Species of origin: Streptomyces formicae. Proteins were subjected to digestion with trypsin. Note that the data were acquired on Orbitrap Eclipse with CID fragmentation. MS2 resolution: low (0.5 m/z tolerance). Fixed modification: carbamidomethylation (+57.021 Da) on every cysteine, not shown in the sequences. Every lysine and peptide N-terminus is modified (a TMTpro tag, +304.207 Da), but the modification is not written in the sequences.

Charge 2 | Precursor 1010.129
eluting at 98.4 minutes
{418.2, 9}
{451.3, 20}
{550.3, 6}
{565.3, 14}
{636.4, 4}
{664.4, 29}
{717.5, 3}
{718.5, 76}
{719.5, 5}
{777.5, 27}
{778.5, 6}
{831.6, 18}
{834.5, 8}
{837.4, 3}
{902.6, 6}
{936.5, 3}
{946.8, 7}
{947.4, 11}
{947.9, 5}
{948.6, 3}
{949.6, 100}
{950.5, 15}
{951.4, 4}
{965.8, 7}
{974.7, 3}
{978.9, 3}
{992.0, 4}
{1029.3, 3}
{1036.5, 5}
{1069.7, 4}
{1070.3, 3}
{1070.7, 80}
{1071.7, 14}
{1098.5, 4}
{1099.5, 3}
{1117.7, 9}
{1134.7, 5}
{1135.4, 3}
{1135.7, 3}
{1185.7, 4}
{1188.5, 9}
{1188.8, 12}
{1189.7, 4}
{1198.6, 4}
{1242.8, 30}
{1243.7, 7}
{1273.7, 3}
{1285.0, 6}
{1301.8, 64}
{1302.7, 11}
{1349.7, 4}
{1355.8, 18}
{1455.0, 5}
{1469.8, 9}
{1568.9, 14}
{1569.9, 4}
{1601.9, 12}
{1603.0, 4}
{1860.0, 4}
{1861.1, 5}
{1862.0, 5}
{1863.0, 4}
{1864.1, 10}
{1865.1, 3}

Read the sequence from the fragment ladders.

The precursor ion at m/z 1010.129 carries charge 2+, so its neutral mass is 2018.243 Da.

From a start of water plus a proton (19.018), the y ions read from the C-terminal end:
y1 451.3: +432.3 = K(+304.21)
y2 550.3: +99.0 = V
y4 718.5: +168.2 = a mass that would fit A + P
y5 831.6: +113.1 = L/I
y6 902.6: +71.0 = A
y8 1070.7: +168.1 = a mass that would fit A + P
y9 1185.7: +115.0 = D
y10 1242.8: +57.1 = G
y11 1355.8: +113.0 = L/I
y12 1455.0: +99.2 = V
y13 1601.9: +146.9 = F
Remainder from the last y ion to MH+: 417.4 = L/I with the terminal +304.21

b ions, from the N-terminus, starting at a proton (1.007):
b1 418.2: +417.2 = L/I with the terminal +304.21
b2 565.3: +147.1 = F
b3 664.4: +99.1 = V
b4 777.5: +113.1 = L/I
b5 834.5: +57.0 = G
b6 949.6: +115.1 = D
b8 1117.7: +168.1 = a mass that would fit A + P
b9 1188.8: +71.1 = A
b10 1301.8: +113.0 = L/I
b12 1469.8: +168.0 = a mass that would fit A + P
b13 1568.9: +99.1 = V
Remainder from the last b ion to MH+ minus water: 432.3 = K(+304.21)

Combined: LFVLGD{168.1}AL{168.0}VK. These steps give only the mass of each gap. L is written for L/I.

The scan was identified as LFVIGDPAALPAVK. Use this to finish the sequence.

- PA: calculated 168.090, observed 168.1
- PA: calculated 168.090, observed 168.0
Total: 2018.243 Da calculated, 2018.243 Da from the precursor.

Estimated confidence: very high, 99%
Peak assignments: y1 451.3; y2 550.3; y4 718.5; y5 831.6; y6 902.6; y8 1070.7; y9 1185.7; y10 1242.8; y11 1355.8; y12 1455.0; y13 1601.9; b1 418.2; b2 565.3; b3 664.4; b4 777.5; b5 834.5; b6 949.6; b8 1117.7; b9 1188.8; b10 1301.8; b12 1469.8; b13 1568.9; a3 636.4; a10 1273.7; y4+i 719.5; b4+i 778.5; b6+i 950.5; y8+i 1071.7; b9+i 1189.7; y10+i 1243.7; b10+i 1302.7; b13+i 1569.9; y13+i 1603.0